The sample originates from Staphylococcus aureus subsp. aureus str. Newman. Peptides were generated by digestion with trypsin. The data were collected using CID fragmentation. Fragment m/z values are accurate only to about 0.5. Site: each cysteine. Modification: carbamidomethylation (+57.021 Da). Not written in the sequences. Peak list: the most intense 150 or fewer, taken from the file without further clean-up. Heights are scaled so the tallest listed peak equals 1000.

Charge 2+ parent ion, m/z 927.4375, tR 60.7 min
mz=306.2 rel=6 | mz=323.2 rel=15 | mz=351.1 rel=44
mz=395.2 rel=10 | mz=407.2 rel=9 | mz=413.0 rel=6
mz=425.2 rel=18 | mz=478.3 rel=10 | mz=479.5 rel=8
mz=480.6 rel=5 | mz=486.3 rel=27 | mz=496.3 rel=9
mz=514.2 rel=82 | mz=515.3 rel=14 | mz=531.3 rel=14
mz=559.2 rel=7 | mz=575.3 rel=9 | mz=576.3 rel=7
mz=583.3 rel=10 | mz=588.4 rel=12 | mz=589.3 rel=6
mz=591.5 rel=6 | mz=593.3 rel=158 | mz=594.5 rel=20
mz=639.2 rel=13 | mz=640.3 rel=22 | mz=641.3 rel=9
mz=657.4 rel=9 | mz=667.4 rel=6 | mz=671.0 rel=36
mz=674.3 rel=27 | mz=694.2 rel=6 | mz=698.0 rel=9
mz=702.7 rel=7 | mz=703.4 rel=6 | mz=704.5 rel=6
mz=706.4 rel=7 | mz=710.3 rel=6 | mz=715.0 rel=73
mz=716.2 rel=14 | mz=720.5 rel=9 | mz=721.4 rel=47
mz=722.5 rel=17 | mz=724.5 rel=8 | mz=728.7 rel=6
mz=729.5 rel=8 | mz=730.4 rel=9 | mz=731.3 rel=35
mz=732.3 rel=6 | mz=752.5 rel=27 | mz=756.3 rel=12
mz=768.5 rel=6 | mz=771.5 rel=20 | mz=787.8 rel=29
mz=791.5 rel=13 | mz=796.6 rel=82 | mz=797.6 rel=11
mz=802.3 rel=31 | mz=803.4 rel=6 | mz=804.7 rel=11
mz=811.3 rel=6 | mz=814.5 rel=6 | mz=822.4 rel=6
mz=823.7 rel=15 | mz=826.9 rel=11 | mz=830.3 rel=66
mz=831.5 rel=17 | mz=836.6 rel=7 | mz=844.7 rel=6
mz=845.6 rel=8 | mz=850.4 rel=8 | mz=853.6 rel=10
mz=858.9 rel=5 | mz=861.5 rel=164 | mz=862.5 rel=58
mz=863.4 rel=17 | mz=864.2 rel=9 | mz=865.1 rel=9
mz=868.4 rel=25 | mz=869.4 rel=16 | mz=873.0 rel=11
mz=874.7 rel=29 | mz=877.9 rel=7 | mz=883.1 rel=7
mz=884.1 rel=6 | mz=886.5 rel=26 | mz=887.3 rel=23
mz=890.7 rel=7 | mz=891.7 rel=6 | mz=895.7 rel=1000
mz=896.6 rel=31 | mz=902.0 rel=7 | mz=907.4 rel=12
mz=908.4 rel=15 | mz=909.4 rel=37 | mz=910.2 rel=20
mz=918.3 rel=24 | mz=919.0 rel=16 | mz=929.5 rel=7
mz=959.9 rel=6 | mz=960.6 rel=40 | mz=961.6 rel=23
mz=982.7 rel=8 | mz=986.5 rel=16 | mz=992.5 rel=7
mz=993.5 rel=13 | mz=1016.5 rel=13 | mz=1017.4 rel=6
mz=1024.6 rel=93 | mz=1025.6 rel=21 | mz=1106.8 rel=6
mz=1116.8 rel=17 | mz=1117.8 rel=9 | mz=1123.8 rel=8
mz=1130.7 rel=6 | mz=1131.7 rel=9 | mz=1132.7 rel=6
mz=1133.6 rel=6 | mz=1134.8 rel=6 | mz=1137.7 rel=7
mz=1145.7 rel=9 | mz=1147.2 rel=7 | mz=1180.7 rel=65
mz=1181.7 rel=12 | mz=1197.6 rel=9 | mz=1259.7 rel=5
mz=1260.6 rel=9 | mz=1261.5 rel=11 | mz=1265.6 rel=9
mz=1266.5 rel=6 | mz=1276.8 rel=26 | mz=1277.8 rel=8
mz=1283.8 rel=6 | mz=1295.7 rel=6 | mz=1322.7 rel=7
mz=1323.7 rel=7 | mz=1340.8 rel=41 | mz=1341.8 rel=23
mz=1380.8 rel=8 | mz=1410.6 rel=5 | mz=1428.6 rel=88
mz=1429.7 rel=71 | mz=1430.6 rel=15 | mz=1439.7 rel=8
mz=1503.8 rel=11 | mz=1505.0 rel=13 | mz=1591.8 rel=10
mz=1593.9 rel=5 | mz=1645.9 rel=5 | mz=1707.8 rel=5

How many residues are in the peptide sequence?
17 residues in total.

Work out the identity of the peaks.
593.3 y5; 721.4 y6 +K; 868.4 y7 +M[Oxidation]; 1024.6 y9 +VG; 1180.7 y11 +GV; 752.5 y13^2+ +YC; 787.8 y14^2+ +A; 351.1 b4; 514.2 b5 +Y; 674.3 b6 +C; 731.3 b7 +G; 830.3 b8 +V; 486.3 a5; 802.3 a8; 515.3 b5 M+1; 594.5 y5 M+1; 722.5 y6 M+1; 732.3 b7 M+1; 831.5 b8 M+1; 869.4 y7 M+1; 1025.6 y9 M+1; 1181.7 y11 M+1

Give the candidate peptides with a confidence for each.
[Gln->pyro-Glu]-QPAAYCGVVGM[Oxidation]KPTYGR, probability 99%

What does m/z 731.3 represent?
Ion b7 is the peak at m/z 731.3: the first 7 residues (QPAAYCG), charge 1+.

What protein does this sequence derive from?
Glutamyl-tRNA(Gln) amidotransferase subunit A (gatA, A6QIC8), residues 181 to 197.

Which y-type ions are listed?
y5, y6, y7, y9, y11, y13 and y14.